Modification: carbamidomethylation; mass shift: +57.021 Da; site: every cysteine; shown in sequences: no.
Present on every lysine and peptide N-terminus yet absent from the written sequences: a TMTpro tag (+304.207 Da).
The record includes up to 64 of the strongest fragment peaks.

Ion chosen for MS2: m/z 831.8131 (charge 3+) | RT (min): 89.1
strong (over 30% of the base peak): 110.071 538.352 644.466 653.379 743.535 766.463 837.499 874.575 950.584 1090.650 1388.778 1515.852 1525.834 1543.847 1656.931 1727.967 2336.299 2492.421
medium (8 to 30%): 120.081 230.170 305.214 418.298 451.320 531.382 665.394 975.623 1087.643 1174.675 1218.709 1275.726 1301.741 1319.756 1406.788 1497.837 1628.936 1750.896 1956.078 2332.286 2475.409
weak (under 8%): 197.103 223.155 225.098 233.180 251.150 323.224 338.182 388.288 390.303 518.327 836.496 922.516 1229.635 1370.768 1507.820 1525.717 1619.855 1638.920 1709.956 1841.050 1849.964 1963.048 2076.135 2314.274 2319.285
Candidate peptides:
1. LLLVMTDQTSHLALDSK (secure)
Modified residues: only the fixed ones
Chemical formula: C98[13C]14H191N23[15N]4O33S
Matched intensity: 82%
Bonds covered: 16 of 16
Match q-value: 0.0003
Order not fixed by the main ion series: none
Ions assigned: {"110.071": "imm. H", "197.103": "internal SH-CO", "223.155": "internal HL-CO", "225.098": "internal SH", "251.150": "internal HL", "305.214": "cleaved tag", "338.182": "internal SHL", "390.303": "a1", "418.298": "b1", "451.320": "y1", "531.382": "b2", "538.352": "y2", "644.466": "b3", "653.379": "y3", "743.535": "b4", "766.463": "y4", "837.499": "y5", "874.575": "b5", "950.584": "y6", "975.623": "b6", "1087.643": "y7", "1090.650": "b7", "1174.675": "y8", "1218.709": "b8", "1275.726": "y9", "1301.741": "b9-H2O", "1319.756": "b9", "1388.778": "b10-H2O", "1406.788": "b10", "1515.852": "a11", "1525.834": "b11-H2O", "1543.847": "b11", "1619.855": "y12", "1628.936": "a12", "1638.920": "b12-H2O", "1656.931": "b12", "1709.956": "b13-H2O", "1727.967": "b13", "1750.896": "y13", "1841.050": "b14", "1849.964": "y14", "1956.078": "b15", "1963.048": "y15", "2076.135": "y16"}

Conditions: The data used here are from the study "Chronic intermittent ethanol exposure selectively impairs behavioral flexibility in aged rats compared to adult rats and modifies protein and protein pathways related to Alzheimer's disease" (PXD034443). The biological material was derived from Rattus norvegicus. Sample conditions: material: hippocampus; time: young adult (8 weeks old at start); tmt mix: ethanol gavage and water gavage rats; fraction: 18. Peptides were produced with trypsin as the protease. Instrument | Q Exactive HF.